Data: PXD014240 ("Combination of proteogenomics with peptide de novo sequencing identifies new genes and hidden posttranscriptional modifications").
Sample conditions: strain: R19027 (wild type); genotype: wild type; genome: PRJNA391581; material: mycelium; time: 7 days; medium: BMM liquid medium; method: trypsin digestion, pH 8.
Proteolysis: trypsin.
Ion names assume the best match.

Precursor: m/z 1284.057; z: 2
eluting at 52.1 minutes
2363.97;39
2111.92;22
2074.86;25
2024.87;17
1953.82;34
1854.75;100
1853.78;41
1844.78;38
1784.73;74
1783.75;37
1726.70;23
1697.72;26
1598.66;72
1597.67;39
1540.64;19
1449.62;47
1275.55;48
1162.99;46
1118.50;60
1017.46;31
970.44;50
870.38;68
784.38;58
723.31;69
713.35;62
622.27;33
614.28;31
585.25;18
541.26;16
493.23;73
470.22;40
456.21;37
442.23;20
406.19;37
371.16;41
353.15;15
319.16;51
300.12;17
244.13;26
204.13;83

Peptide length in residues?
25 residues in total.

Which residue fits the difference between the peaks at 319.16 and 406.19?
Observed difference: 87.03. Matching residue: serine (S). Residue mass: 87.03.

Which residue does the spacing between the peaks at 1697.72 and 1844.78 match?
gap=147.06; residue=phenylalanine (F); residue mass=147.07

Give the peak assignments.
{"204.13": "y2+", "319.16": "y3+", "406.19": "y4+", "493.23": "y5+", "622.27": "y6+", "723.31": "y7+", "870.38": "y8+", "1017.46": "y9+", "1118.50": "y10+", "1540.64": "y14+", "1597.67": "y15+", "1726.70": "y16+", "1854.75": "y18+", "1953.82": "y19+", "2024.87": "y20+", "2111.92": "y21+", "244.13": "b2+", "456.21": "b4+", "614.28": "b6+", "713.35": "b7+", "784.38": "b8+", "970.44": "b10+", "1449.62": "b15+", "1697.72": "b17+", "1844.78": "b18+", "2363.97": "b23+", "1275.55": "precursor-NH3++", "300.12": "internal PDS", "371.16": "internal PDSA", "470.22": "internal PDSAV", "541.26": "internal PDSAVA", "1598.66": "y15+ M+1"}

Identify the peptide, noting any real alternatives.
KDPDSAVAGEGGSYDTFFTESSN[Deamidated]GK
Conf.: firm

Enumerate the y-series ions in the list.
y2, y3, y4, y5, y6, y7, y8, y9, y10, y14, y15, y16, y18, y19, y20 and y21.